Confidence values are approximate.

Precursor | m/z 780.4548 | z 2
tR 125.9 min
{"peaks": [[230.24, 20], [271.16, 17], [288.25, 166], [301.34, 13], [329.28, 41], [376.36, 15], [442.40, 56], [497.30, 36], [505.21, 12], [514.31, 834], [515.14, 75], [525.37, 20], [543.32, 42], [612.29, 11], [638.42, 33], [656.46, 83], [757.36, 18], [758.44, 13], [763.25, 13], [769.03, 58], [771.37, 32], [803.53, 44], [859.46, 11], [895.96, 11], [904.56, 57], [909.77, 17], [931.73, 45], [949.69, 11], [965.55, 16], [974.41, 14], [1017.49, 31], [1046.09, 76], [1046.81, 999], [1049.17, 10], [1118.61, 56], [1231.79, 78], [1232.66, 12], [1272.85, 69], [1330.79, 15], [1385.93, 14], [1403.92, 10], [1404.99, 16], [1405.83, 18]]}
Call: (+229.16)-VITIFQDPEIR (99%)
Elemental formula: C69[13C]4H119N16[15N]O20
Theoretical neutral mass: 1558.8922 Da
Backbone bonds with an ion: 8 of 10
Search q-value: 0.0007
Source protein: Uncharacterized protein (PAPYR_4138, A0ABQ8UKK4)
Location: 102-112
Organism: Paratrimastix pyriformis
Precursor neutral mass: 1558.895 Da
Order not fixed by the main ion series: P8-E9, I10-R11
Identified fragments: 288.25 is y2, 329.28 is b1, 442.40 is b2, 497.30 is y4-NH3, 514.31 is y4, 515.14 is y4 M+1, 525.37 is b3-H2O, 543.32 is b3, 638.42 is b4-H2O, 656.46 is b4, 771.37 is parent-H2O^2, 803.53 is b5, 904.56 is y7, 931.73 is b6, 1017.49 is y8, 1046.81 is b7, 1118.61 is y9, 1231.79 is y10, 1232.66 is y10 M+1, 1272.85 is b9

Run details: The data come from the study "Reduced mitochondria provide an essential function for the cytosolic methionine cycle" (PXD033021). Sampled organism(s): Paratrimastix pyriformis. Digestion protease: trypsin. MS instrument: Orbitrap Fusion | fragmentation: CID. Expect fragment mass errors of up to 0.5 m/z.